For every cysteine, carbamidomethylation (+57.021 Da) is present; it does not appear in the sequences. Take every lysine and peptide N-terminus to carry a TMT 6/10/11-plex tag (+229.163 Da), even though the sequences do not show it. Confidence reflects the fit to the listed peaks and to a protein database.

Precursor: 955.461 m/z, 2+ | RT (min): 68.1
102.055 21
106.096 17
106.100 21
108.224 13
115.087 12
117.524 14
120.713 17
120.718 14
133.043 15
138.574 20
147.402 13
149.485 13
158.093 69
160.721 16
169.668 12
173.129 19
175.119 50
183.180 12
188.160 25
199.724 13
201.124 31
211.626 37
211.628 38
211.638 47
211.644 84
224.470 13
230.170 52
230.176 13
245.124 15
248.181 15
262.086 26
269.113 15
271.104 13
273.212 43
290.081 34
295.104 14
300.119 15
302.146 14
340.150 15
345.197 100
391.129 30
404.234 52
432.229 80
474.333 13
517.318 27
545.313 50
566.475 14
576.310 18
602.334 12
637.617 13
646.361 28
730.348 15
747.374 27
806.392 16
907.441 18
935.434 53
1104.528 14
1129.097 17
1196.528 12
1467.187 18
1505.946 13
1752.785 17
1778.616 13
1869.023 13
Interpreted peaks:
345.197: b1
432.229: b2
158.093: y1-NH3
935.434: b6
404.234: a2
230.170: cleaved tag
175.119: y1
545.313: b3
391.129: internal TCE
646.361: b4
747.374: y8
517.318: a3
102.055: Imm-E
907.441: a6
576.310: y6
806.392: b5
245.124: y2-NH3
133.043: Imm-C(cam)
730.348: y8-NH3
302.146: y3-NH3
1104.528: y11
Likeliest peptide: DSLTCEVENGGSLGSR
Confidence: very high, 99%
PTMs: only the fixed ones
Formula: C73[13C]4H129N22[15N]O31S
Backbone bonds with an ion: 9 of 15
Protein match: Pyruvate kinase (Pyk, O62619)
Species: Drosophila melanogaster
Order not fixed by the main ion series: V7-E8, N9-G10, G11-S15

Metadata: The sample material stems from Drosophila melanogaster. Sample conditions: material: whole embryos; time: 3-5 h after egg laying (post-MZT); extract: iPOND streptavidin pull-down of EdU-labelled nascent chromatin; multiplexed conditions: EdU pulse and thymidine chase replicates. Peptides were produced with trypsin as the protease. Spectra were acquired by HCD fragmentation.